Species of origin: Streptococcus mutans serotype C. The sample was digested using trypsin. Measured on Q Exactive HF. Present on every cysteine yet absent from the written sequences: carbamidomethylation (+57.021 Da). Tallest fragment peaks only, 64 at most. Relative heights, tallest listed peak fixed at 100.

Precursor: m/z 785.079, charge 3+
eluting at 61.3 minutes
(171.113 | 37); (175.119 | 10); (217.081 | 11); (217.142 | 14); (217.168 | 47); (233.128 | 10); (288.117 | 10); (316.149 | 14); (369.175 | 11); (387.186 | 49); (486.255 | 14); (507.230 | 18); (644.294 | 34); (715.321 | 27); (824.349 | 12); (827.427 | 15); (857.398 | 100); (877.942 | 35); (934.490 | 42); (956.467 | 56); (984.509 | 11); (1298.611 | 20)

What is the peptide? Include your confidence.
VASEVITAVGKDNLVAAAHCATR
Estimated confidence: 99%
Other contenders: none in contention

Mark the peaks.
171.113  b2+
175.119  y1+
217.081  internal-SE
288.117  internal-ASE
316.149  internal-SEV
369.175  b4-H2O+
387.186  b4+
486.255  b5+
507.230  y4+
644.294  y5+
715.321  y6+
827.427  y16++
857.398  y8+
877.942  y17++
934.490  y18++
956.467  y9+
1298.611  y12+

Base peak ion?
mz=857.398; ion=y8+; description=the last 8 residues (AAAHCATR), charge 1+

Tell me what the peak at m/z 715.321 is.
For m/z 715.321, the assignment is y6+: the last 6 residues (AHCATR), charge 1+.

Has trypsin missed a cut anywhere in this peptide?
The enzyme failed to cut after K11, giving a count of 1.